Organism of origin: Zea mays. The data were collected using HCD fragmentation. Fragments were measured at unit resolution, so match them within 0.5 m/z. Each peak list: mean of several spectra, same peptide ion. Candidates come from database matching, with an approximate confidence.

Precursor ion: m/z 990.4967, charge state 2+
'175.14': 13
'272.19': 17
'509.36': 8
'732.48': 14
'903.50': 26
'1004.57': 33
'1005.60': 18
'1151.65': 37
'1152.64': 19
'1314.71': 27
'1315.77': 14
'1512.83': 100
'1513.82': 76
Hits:
1. ASVPIPTYFTGDYGPAAPR: 0.90
Modifications: none; Cleavages seen: 7 of 18; Order not fixed by the main ion series: A1-I5, P6-T7, G11-A17
Annotated peaks: 1512.83 is y14+, 1513.82 is y14+ iso1, 1151.65 is y11+, 1004.57 is y10+, 1314.71 is y12+, 903.50 is y9+, 1152.64 is y11+ iso1, 1005.60 is y10+ iso1, 272.19 is y2+, 1315.77 is y12+ iso1, 175.14 is y1+